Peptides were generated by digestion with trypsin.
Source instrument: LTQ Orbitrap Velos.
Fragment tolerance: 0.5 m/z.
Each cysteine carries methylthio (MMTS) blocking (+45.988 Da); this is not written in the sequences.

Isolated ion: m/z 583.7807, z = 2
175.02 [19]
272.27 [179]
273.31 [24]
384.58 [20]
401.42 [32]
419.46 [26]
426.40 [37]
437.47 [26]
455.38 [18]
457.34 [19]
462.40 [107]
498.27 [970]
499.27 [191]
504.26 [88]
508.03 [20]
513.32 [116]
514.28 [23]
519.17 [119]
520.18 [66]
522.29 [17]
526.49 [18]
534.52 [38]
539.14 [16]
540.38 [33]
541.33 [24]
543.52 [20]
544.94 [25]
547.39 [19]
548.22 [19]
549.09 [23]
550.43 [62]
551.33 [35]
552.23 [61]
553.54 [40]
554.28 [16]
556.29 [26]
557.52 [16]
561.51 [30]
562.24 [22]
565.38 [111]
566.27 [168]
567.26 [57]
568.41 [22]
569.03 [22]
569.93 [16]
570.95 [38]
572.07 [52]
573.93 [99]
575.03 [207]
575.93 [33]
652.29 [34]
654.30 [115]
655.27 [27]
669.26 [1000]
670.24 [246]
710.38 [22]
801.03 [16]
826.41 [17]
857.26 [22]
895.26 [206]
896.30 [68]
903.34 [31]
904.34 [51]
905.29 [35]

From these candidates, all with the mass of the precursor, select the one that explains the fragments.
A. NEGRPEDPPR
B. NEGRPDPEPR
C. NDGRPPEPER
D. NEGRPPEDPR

Pick B, NEGRPDPEPR.

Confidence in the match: very high, 99%
Ion assignments: 272.27 = y(2), 462.40 = y(8)²⁺, 498.27 = y(4), 499.27 = y(4) iso1, 554.28 = b(5), 575.03 = p-H2O²⁺, 652.29 = b(6)-NH3, 669.26 = b(6), 670.24 = b(6) iso1, 710.38 = y(6), 895.26 = b(8), 896.30 = b(8) iso1